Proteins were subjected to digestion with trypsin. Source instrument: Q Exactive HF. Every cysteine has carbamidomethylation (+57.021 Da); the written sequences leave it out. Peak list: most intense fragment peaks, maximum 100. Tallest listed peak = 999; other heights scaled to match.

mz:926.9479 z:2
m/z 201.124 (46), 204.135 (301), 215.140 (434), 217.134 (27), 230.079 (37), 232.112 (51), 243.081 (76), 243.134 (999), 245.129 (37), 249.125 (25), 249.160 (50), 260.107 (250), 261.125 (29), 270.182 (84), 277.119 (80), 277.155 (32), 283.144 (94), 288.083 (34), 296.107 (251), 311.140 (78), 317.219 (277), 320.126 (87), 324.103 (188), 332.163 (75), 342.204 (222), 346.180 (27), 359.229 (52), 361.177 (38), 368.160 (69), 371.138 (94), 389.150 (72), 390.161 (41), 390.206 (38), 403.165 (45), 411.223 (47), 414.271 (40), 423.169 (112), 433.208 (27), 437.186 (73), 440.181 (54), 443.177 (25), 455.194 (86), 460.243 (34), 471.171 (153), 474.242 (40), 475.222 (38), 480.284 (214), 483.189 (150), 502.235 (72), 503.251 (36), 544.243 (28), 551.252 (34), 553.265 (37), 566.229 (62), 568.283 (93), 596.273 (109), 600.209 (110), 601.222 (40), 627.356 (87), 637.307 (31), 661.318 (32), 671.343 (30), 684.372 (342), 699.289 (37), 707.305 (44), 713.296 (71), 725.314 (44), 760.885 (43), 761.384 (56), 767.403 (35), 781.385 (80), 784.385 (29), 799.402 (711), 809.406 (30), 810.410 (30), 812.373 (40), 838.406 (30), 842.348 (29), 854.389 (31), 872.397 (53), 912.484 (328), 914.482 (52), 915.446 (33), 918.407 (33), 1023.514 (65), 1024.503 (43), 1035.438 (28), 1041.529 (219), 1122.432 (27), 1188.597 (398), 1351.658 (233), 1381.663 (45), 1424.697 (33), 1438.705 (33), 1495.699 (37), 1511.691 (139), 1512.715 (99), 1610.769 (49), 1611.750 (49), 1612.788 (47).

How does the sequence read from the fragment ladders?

Precursor at m/z 926.9479 and 2+, hence neutral mass 1851.881 Da.

Here is the y series, read from the C-terminus and starting from water plus a proton (19.018):
y2 204.135: +185.117 = perhaps G + K (order unknown)
y3 317.219: +113.084 = L/I
y4 480.284: +163.065 = Y
y5 627.356: +147.072 = F
y6 684.372: +57.016 = G
y7 799.402: +115.030 = a mass that would fit D
y8 912.484: +113.082 = L/I
y9 1041.529: +129.045 = E
y10 1188.597: +147.068 = F
y11 1351.658: +163.061 = Y
y12 1511.691: +160.033 = C(+57.02)
y13 1610.769: +99.078 = V
Going from the last y ion to the whole peptide (MH+): 242.12 = perhaps E + L/I, or K + N, or N + Q (order unknown)

The b-ion series, read from the N-terminus, with a start of 1.007 (one proton):
b2 243.134: +242.127 = perhaps E + L/I, or K + N (order unknown)
b3 342.204: +99.070 = V
b4 502.235: +160.031 = C(+57.02)
b6 812.373: +310.138 = perhaps F + Y (order unknown)

Putting the steps together: [gap 242.127]VCYFEL[gap 115.030]GFYL[gap 185.117]. This is not a full sequence. Each L may be isoleucine.

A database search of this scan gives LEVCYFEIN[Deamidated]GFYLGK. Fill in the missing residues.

LE accounts for the 242.127 gap (calc. 242.127).
N[Deamidated] accounts for the 115.030 gap (calc. 115.027).
GK accounts for the 185.117 gap (calc. 185.116).
The whole peptide comes to 1851.875 Da, against 1851.881 measured.

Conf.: 99%
Labelled peaks: 204.135 is y2+ | 215.140 is a2+ | 232.112 is int. VC-CO | 243.134 is b2+ | 249.125 is int. FE-CO | 249.160 is int. YL-CO | 260.107 is int. VC | 277.119 is int. FE | 277.155 is int. YL | 283.144 is int. YF-CO | 296.107 is int. CY-CO | 311.140 is int. YF | 317.219 is y3+ | 320.126 is int. N[Deamidated]GF | 324.103 is int. CY | 342.204 is b3+ | 368.160 is int. GFY | 371.138 is int. EVC-H2O | 389.150 is int. EVC | 390.206 is int. FEI | 423.169 is int. VCY | 433.208 is int. IN[Deamidated]GF | 440.181 is int. YFE | 471.171 is int. CYF | 474.242 is a4+ | 480.284 is y4+ | 483.189 is int. N[Deamidated]GFY | 502.235 is b4+ | 553.265 is int. YFEI | 627.356 is y5+ | 684.372 is y6+ | 799.402 is y7+ | 812.373 is b6+ | 912.484 is y8+ | 1023.514 is y9-H2O+ | 1024.503 is y9-NH3+ | 1041.529 is y9+ | 1188.597 is y10+ | 1351.658 is y11+ | 1511.691 is y12+ | 1610.769 is y13+